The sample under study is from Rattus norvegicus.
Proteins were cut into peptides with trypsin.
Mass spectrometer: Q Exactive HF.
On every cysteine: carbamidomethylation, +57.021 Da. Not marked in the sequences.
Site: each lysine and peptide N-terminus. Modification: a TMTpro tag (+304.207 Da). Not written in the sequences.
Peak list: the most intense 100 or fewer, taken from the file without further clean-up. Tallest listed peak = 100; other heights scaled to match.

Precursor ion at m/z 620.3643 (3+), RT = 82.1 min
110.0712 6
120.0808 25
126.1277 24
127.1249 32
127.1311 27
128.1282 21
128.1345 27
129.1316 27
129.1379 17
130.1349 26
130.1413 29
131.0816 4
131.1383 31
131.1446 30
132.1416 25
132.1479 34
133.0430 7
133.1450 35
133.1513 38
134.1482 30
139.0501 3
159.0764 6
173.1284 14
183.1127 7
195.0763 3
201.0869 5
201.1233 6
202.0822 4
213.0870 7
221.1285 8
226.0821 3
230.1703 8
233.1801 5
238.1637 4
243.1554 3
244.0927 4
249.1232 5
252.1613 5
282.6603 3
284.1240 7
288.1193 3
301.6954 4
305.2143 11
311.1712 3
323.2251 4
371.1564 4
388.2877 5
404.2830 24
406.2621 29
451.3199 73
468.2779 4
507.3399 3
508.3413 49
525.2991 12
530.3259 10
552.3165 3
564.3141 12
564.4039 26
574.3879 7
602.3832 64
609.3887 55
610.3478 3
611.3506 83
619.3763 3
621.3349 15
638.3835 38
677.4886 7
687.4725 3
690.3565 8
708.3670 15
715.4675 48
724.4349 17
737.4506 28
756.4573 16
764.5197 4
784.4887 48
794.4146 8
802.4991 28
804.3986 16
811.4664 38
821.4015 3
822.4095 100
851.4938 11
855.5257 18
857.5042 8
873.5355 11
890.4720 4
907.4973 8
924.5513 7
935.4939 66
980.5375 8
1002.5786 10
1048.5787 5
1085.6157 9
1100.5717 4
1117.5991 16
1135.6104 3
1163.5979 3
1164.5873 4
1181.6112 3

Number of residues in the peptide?
Length: 12 residues.

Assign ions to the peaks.
y1 451.3199, y2 508.3413, y3 609.3887, y4 756.4573, y5 857.5042, b1 406.2621, b3 602.3832, b4 715.4675, b5 802.4991, b6 873.5355, b7 1002.5786, b5-H2O 784.4887, b6-H2O 855.5257, b8-H2O 1085.6157, a3 574.3879, a4 687.4725, int SAE 288.1193, int PVLSA 468.2779, imm F 120.0808, intact tag 305.2143, reporter 126.1277, reporter 127.1249, reporter 127.1311, reporter 128.1282, reporter 128.1345, reporter 129.1316, reporter 129.1379, reporter 130.1349, reporter 130.1413, reporter 131.1383, reporter 131.1446, reporter 132.1416, reporter 132.1479, reporter 133.1450, reporter 133.1513, reporter 134.1482

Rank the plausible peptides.
TPVLSAETFTGK 99%

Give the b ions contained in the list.
b1, b3, b4, b5, b6 and b7.

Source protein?
Tenascin (Tnc, A0A8I6ARC1), residues 1153 to 1164; number of other genes with the same peptide: 2.

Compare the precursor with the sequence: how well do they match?
The error is +0.7 ppm, given a calculated m/z of 620.3638.